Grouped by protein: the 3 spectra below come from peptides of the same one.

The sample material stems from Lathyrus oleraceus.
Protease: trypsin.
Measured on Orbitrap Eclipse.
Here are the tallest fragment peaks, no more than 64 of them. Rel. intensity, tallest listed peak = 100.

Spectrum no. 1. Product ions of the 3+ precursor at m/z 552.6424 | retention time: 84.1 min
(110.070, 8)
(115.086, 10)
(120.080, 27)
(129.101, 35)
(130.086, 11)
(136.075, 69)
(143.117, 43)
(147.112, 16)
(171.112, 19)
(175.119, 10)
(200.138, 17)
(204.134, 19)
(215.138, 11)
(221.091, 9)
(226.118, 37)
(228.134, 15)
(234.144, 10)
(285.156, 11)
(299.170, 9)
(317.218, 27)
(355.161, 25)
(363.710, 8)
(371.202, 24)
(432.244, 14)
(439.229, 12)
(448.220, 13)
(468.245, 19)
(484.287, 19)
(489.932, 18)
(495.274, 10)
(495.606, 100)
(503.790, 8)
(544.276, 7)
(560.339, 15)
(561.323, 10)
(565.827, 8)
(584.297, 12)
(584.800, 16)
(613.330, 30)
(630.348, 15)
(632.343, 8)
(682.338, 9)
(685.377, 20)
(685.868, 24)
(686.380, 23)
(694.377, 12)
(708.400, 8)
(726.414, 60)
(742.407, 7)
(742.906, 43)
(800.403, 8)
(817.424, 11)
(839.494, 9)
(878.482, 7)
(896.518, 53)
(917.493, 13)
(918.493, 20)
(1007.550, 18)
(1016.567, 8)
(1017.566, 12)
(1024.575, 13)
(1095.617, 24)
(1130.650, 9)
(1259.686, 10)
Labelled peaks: y_1 147.11; y_2 234.14; y_3 371.20; y_4 484.29; y_5 613.33; y_6 726.41; y_6++ 363.71; y_7 839.49; y_8 896.52; y_9 1024.58; y_10 1095.62; b_2 221.09; b_4 448.22; b_6 632.34; b_8 817.42; y_1-H2O 129.10; y_1-NH3 130.09; y_6-H2O 708.40; y_9-NH3 1007.55; y_9-H2O++ 503.79; b_5-NH3 544.28; int. GIN 285.16; int. NLA 299.17; imm H 110.07; imm Y 136.08
Candidate: YGINLAQGILELHSK
P(correct): 0.99
Probable co-eluting peptide: VAPQELVDEIKDIGK [z=3] - b_2 171.11; y_2 204.13; y_3 317.22; y_4 432.24; y_5 560.34; y_8 917.49; y_9 1016.57

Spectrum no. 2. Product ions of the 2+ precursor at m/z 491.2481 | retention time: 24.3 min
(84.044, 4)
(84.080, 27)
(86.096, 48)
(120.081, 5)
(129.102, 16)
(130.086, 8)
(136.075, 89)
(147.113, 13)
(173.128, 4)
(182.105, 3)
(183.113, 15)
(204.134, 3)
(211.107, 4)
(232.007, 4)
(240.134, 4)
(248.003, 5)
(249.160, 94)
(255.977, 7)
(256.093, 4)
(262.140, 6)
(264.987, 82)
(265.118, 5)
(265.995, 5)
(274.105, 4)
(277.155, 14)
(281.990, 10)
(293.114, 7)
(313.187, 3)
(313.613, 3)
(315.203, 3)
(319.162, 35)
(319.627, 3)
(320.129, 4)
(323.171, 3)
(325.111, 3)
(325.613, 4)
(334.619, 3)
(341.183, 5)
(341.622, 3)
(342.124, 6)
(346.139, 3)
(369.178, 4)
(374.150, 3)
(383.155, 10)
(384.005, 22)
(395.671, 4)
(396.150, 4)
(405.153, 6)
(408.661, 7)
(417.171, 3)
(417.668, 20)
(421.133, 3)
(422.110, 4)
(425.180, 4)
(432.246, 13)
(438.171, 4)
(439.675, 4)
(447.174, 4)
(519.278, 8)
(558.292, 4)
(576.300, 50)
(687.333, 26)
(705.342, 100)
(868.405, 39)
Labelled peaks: y_1 147.11; y_2 262.14; y_3 319.16; y_4 432.25; y_5 519.28; y_6 576.30; y_7 705.34; y_8 868.41; b_2 277.16; y_1-H2O 129.10; y_1-NH3 130.09; y_6-H2O 558.29; y_7-H2O 687.33; a_2 249.16; int. EGS-H2O 256.09; int. YE-CO 265.12; int. EGS 274.11; int. YE 293.11; imm E-H2O 84.04; imm K-NH3 84.08; imm L/I 86.10; imm Y 136.08
Candidate: LYEGSIGDK
P(correct): 0.99

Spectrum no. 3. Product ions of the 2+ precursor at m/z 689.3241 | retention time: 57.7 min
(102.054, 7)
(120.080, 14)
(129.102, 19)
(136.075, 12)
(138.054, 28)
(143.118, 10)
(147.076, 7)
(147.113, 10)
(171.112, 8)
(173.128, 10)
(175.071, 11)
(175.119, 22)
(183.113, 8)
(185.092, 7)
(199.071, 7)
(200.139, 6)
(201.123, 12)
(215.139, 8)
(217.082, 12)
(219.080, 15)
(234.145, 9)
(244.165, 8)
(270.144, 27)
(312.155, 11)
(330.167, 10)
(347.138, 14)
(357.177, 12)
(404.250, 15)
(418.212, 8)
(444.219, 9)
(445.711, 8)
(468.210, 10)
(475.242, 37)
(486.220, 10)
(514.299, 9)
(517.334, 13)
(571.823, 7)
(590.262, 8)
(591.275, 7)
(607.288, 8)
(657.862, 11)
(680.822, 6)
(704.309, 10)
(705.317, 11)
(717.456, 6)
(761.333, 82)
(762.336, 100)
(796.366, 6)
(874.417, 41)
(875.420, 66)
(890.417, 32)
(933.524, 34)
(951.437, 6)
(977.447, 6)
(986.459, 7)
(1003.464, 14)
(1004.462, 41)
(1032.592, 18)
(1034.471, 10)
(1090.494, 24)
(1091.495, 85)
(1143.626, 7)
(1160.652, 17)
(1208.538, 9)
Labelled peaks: y_1 175.12; y_3 418.21; y_4 475.24; y_5 590.26; y_6 704.31; y_7 761.33; y_8 874.42; y_9 1003.46; y_10 1090.49; b_2 175.07; b_3-H2O 270.14; b_4-H2O 357.18; b_5-H2O 486.22; a_2 147.08; int. LSE-H2O 312.16; int. LSE 330.17; imm E 102.05
Candidate: SSLSELGNDGGWR
P(correct): 0.99
Probable co-eluting peptide: AM(ox)QVDTTVLGLSK [z=2] - y_1 147.11; b_2 219.08; y_2 234.15; b_3 347.14; y_4 404.25; y_5 517.33; y_9 933.52; y_10 1032.59; y_11 1160.65

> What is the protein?
Protein kinase domain-containing protein (KIW84_060781, A0A9D4W3U7, Pisum sativum).

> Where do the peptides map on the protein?
LYEGSIGDK (129-137), YGINLAQGILELHSK (154-168), SSLSELGNDGGWR (311-323).

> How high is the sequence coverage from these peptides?
6% (37 of 631 residues).